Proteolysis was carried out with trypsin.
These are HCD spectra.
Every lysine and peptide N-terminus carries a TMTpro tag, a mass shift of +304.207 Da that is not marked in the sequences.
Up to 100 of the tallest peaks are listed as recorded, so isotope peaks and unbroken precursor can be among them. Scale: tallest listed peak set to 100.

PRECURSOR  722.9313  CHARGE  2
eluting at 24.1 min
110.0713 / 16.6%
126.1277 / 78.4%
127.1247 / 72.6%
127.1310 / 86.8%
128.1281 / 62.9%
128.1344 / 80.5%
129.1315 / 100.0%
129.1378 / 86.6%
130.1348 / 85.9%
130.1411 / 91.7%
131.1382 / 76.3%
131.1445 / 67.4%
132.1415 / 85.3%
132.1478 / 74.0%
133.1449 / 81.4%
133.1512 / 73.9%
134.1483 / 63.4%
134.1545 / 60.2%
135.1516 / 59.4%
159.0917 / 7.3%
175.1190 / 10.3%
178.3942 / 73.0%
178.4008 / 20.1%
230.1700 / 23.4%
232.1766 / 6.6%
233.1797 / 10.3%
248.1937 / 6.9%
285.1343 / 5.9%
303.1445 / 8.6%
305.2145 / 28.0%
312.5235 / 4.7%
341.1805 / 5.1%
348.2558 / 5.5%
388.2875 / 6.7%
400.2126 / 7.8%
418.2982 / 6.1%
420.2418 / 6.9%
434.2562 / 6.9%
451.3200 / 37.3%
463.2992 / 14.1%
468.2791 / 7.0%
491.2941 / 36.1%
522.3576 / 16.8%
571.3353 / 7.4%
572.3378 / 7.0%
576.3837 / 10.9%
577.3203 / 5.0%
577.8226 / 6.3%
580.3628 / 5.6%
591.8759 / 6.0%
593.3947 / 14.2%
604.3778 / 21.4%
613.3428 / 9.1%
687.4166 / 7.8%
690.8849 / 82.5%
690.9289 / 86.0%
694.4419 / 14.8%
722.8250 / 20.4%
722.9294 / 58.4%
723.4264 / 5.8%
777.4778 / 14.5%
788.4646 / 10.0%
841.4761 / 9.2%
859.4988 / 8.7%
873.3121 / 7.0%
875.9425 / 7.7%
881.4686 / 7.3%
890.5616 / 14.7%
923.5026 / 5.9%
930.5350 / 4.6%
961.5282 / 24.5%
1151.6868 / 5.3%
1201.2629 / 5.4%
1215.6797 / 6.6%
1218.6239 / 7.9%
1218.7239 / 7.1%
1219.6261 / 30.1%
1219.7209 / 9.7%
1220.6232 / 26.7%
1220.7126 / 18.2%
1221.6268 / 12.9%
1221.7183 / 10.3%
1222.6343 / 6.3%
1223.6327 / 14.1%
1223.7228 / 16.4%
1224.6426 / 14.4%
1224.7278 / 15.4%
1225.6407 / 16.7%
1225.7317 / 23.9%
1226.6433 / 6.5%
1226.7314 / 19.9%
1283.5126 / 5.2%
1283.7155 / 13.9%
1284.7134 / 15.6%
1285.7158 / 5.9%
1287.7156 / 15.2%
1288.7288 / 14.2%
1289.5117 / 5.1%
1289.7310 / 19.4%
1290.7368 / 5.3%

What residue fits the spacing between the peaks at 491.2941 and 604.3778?
Difference 113.0837, in line with leucine or isoleucine (L/I) (residue mass 113.0841).

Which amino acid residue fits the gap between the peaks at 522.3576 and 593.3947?
The interval measures 71.0371 and matches alanine (A), residue mass 71.0371.

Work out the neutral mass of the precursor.
1443.848 Da, found by subtracting 1.00728 from the m/z and multiplying the difference by 2.

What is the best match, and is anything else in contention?
WIM(+15.99)TAAK
Certainty: 99%

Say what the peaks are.
* 126.1277 = reporter ion
* 127.1247 = reporter ion
* 127.1310 = reporter ion
* 128.1281 = reporter ion
* 128.1344 = reporter ion
* 129.1315 = reporter ion
* 129.1378 = reporter ion
* 130.1348 = reporter ion
* 130.1411 = reporter ion
* 131.1382 = reporter ion
* 131.1445 = reporter ion
* 132.1415 = reporter ion
* 132.1478 = reporter ion
* 133.1449 = reporter ion
* 133.1512 = reporter ion
* 134.1483 = reporter ion
* 134.1545 = reporter ion
* 135.1516 = reporter ion
* 159.0917 = W immonium
* 305.2145 = whole tag
* 451.3200 = y1
* 463.2992 = a1
* 491.2941 = b1
* 522.3576 = y2
* 576.3837 = a2
* 593.3947 = y3
* 604.3778 = b2
* 687.4166 = b3-CH4SO
* 690.9289 = prec-CH4SO++
* 694.4419 = y4
* 722.9294 = prec++
* 723.4264 = prec++ isotope
* 777.4778 = y5-CH4SO
* 788.4646 = b4-CH4SO
* 841.4761 = y5
* 859.4988 = b5-CH4SO
* 890.5616 = y6-CH4SO
* 923.5026 = b5
* 930.5350 = b6-CH4SO

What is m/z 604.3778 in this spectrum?
m/z: 604.3778 | Ion: b2 | Description: the first 2 residues (WI), charge 1+

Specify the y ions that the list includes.
y1, y2, y3, y4 and y5.

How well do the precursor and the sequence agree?
From the calculated m/z, 722.9275, an error of +5.2 ppm follows.